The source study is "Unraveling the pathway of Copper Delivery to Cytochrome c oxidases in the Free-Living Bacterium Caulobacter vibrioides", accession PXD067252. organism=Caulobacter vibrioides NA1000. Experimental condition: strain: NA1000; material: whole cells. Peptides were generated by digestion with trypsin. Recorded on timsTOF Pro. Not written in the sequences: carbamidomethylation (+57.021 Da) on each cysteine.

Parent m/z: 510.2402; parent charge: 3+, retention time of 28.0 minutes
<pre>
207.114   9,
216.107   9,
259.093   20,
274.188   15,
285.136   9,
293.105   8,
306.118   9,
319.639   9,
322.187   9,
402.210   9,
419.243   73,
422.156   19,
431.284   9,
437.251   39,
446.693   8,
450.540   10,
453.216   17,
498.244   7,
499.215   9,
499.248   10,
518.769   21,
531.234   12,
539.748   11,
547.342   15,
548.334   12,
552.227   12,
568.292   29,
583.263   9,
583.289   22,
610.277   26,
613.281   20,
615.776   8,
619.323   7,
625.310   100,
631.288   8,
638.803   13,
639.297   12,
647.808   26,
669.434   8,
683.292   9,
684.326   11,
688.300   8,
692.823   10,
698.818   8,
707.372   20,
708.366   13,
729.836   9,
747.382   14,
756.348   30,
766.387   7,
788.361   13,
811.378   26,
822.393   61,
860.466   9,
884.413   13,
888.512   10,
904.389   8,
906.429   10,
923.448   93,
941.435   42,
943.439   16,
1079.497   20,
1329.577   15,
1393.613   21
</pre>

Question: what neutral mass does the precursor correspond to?
Subtract 1.00728 from the m/z and multiply the result by 3: 1527.699 Da.

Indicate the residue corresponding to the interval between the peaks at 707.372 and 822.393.
Difference 115.021, in line with asparagine (N) with deamidation (residue mass 115.027).

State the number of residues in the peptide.
Length: 12 residues.

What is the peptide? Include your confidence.
AYEEITN[Deamidated]CKPFR (0.99)

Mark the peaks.
  207.114 a2
  322.187 y2
  402.210 y3-17
  419.243 y3
  422.156 int(YEE)
  453.216 y7-18^2
  518.769 y8^2
  547.342 y4
  583.289 y9^2
  638.803 y10-18^2
  639.297 y10-17^2
  647.808 y10^2
  707.372 y5
  822.393 y6
  906.429 y7-17
  923.448 y7

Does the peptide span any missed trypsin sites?
Zero missed sites.

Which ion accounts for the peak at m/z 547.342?
mz=547.342; ion=y4; description=the last 4 residues (KPFR), charge 1+

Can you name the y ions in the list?
y2, y3, y4, y5, y6, y7, y8, y9 and y10.